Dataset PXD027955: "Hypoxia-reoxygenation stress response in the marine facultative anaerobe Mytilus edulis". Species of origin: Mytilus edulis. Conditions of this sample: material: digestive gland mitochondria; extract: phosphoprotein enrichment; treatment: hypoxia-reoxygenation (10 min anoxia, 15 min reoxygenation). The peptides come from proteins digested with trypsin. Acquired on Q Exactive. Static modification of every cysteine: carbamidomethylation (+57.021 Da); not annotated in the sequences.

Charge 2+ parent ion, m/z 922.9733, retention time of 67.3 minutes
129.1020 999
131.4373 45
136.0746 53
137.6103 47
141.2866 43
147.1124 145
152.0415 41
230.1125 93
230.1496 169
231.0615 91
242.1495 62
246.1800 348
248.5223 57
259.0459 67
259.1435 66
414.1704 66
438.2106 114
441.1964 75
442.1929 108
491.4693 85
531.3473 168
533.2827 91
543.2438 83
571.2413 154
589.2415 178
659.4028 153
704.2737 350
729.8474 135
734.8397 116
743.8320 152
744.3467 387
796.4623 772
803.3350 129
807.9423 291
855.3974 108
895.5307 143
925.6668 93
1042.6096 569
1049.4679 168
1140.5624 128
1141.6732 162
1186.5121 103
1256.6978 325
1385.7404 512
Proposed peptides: {"DDTKEDVFVHQTAIVK": 0.99}
PTMs: none | Molecular formula: C81H129N21O28 | Monoisotopic mass: 1843.9316 Da | Explained intensity: 78% | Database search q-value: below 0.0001
Fragment assignments: y1 (147.1124), y2 (246.1800), y5 (531.3473), y6 (659.4028), y7 (796.4623), y8 (895.5307), y9 (1042.6096), y10 (1141.6732), y11 (1256.6978), y12 (1385.7404), y14²⁺ (807.9423), b2 (231.0615), b5 (589.2415), b6 (704.2737), b7 (803.3350), b9 (1049.4679), b13²⁺ (743.8320), y1-H2O (129.1020), b4-H2O (442.1929), b5-H2O (571.2413), b13-H2O²⁺ (734.8397), int. QT (230.1125), int. TK (230.1496), int. HQTA (438.2106)